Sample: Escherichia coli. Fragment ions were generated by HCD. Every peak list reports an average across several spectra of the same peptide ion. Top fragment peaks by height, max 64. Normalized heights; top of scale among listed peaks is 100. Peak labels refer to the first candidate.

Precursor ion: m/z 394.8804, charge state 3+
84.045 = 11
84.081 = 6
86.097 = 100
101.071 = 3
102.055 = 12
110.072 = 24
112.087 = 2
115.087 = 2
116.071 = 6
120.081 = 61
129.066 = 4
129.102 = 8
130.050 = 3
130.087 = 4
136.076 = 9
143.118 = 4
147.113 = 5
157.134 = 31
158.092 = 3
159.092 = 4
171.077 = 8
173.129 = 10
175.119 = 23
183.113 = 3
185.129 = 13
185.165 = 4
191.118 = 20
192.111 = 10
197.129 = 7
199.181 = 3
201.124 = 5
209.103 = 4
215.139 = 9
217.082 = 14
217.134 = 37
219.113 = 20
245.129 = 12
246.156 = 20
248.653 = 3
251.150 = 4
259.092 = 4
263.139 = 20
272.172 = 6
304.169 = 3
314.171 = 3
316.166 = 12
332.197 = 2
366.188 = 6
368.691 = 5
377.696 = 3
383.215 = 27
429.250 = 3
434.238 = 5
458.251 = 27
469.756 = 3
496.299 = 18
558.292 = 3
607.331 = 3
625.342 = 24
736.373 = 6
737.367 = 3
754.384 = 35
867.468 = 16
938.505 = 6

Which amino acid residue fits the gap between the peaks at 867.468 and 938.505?
A gap of 71.037 fits alanine (A), residue mass 71.037.

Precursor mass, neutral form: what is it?
Computed: 1181.619 Da. Method: (m/z − 1.00728) × 3.

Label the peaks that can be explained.
86.10 L/I immonium
120.08 F immonium
217.13 a2
754.38 y6
157.13 int(AL-28)
383.22 y3
625.34 y5
110.07 H immonium
175.12 y1
191.12 int(FA-28)
246.16 y2
219.11 int(FA)
496.30 y4
867.47 y7
185.13 int(AL)
102.06 E immonium
316.17 b3
245.13 b2
84.05 E-18 immonium
192.11 y3^2
938.51 y8
366.19 y3-17
736.37 y6-18
368.69 y6-18^2
434.24 y7^2
251.15 int(LH)
209.10 int(HA)
259.09 int(EE)
158.09 y1-17
607.33 y5-18
737.37 y6-18 M+1
248.65 y4^2
429.25 b4
469.76 y8^2
314.17 int(ALE)
304.17 y5-18^2
377.70 y6^2
558.29 b5
332.20 int(FAL)
112.09 R-17 immonium

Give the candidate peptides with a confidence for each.
PFALEELHAR
Assignment confidence: almost certain

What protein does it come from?
Transcriptional regulatory protein BasR (basR, P30843), residues 102 to 111.

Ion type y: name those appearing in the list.
y1, y2, y3, y4, y5, y6, y7 and y8.